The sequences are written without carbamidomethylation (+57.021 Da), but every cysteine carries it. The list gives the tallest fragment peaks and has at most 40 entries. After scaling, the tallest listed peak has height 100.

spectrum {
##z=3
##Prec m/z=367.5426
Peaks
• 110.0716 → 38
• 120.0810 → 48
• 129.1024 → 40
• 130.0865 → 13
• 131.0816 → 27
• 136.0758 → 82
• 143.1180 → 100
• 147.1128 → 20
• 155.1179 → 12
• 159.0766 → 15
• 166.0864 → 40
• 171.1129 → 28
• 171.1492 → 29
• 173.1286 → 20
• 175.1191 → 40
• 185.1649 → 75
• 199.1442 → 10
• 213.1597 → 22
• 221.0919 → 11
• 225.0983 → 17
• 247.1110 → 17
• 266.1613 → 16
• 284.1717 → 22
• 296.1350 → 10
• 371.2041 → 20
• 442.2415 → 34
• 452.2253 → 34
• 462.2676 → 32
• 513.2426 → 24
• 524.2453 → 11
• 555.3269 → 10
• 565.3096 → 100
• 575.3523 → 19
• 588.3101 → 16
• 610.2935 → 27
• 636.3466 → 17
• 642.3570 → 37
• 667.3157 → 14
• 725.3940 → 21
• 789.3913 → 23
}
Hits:
- LVVM[Oxidation]SLASHK | very high
PTMs: oxidation on M4 | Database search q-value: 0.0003 | From protein: RNA-binding protein RO60 (LOC118262329, A0A9R0CU51) | Position in protein: 592-601 | Protein's organism: Spodoptera frugiperda | Order not fixed by the main ion series: L1-V2
What each peak is: Imm-H (110.0716), y1-H2O (129.1024), y1-NH3 (130.0865), y1 (147.1128), a2 (185.1649), b2 (213.1597), y2-H2O (266.1613), y2 (284.1717), int ASH (296.1350), y3 (371.2041), y4 (442.2415), y5 (555.3269), y6 (642.3570), y7-CH4SO (725.3940), y7 (789.3913)

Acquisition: Species in the dataset: Spodoptera frugiperda and Trichoplusia ni. Experimental condition: strain: Sf21; material: cells; extract: tryptic peptides, high pH reversed-phase prefractionated; method: MaxQuant Andromeda peak list, HCD FTMS. Cleavage enzyme: trypsin. Processing: isotope clusters collapsed and converted to charge 1; other peaks left as measured.